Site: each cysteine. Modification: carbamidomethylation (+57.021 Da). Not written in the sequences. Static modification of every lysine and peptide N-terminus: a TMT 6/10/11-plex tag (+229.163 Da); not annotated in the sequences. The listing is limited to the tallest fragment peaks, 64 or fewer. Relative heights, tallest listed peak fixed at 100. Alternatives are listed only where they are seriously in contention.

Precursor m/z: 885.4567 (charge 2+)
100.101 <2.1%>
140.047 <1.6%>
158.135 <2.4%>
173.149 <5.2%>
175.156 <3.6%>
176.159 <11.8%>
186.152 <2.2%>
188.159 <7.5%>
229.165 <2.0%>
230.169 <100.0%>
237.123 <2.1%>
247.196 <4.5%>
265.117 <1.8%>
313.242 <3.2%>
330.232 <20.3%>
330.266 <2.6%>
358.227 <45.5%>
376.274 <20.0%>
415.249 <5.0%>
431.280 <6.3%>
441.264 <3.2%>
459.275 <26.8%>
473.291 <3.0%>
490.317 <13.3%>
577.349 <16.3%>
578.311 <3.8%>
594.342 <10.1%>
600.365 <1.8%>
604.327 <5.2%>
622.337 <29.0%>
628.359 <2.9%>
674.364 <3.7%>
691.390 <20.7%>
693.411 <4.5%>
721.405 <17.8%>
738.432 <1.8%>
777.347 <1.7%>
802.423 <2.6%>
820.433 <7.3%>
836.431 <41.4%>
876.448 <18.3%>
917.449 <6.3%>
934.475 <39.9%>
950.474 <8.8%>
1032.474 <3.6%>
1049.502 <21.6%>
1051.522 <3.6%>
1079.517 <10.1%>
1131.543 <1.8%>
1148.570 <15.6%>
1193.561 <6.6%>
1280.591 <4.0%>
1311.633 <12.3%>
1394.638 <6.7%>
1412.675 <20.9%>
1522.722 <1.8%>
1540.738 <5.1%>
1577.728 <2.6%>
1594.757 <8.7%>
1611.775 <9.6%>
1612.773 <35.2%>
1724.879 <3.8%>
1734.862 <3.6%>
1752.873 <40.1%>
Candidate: QTYVDNENSNK - 0.99
Modified residues: only the fixed ones
Molecular formula: C69[13C]8H122N18[15N]2O27
Theoretical neutral mass: 1768.8997 Da
Precursor error: -0.5 ppm
Neutral mass: 1768.899 Da
Peak identities: 230.169: cleaved tag, 237.123: internal-TY-CO, 265.117: internal-TY, 330.232: a1, 358.227: b1, 376.274: y1, 431.280: a2, 441.264: b2-H2O, 459.275: b2, 473.291: y2-NH3, 490.317: y2, 577.349: y3, 594.342: a3, 604.327: b3-H2O, 622.337: b3, 674.364: y4-NH3, 691.390: y4, 693.411: a4, 721.405: b4, 802.423: y5-H2O, 820.433: y5, 836.431: b5, 876.448: p-H2O++, 917.449: y6-NH3, 934.475: y6, 950.474: b6, 1032.474: y7-NH3, 1049.502: y7, 1051.522: a7, 1079.517: b7, 1131.543: y8-NH3, 1148.570: y8, 1193.561: b8, 1280.591: b9, 1311.633: y9, 1394.638: b10, 1412.675: y10

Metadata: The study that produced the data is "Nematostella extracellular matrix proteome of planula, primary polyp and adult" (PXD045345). The material is from Nematostella vectensis. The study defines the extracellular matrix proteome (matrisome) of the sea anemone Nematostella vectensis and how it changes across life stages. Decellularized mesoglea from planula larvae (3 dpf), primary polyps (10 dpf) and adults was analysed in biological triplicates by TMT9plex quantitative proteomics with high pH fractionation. Sample details: material: decellularized mesoglea (extracellular matrix). The enzyme used for digestion was trypsin. Measurements were performed with Q Exactive as the instrument.